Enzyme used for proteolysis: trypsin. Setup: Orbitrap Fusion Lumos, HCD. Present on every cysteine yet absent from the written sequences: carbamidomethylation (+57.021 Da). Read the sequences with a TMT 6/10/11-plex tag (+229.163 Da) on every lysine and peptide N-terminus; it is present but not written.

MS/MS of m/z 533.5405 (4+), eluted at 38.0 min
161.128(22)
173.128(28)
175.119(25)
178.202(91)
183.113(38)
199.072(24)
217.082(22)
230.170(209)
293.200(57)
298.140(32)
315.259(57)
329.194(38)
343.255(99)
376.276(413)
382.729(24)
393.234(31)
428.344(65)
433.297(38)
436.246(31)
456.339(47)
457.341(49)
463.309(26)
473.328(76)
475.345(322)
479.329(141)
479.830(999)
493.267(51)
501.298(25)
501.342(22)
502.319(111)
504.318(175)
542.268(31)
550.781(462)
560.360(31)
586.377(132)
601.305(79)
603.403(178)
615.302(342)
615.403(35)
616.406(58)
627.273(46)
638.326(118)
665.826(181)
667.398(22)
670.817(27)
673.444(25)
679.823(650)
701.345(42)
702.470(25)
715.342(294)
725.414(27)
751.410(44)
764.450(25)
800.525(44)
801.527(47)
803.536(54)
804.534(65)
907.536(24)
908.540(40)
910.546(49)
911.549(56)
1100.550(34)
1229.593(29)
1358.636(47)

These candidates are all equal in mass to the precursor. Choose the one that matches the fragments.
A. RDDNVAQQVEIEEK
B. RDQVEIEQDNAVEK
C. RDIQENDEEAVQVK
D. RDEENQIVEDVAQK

The answer is C. Looking at matched b and y ions, we get 2 for A, 2 for B, 14 for C and 3 for D.

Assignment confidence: very strong, 99%
Marked peaks: 376.276 (y1), 475.345 (y2), 603.403 (y3), 702.470 (y4), 501.298 (b2), 436.246 (b5 2+), 493.267 (b6 2+), 1100.550 (b7), 550.781 (b7 2+), 1229.593 (b8), 615.302 (b8 2+), 1358.636 (b9), 679.823 (b9 2+), 715.342 (b10 2+), 725.414 (b4-NH3), 542.268 (b7-NH3 2+), 670.817 (b9-H2O 2+), 230.170 (intact tag)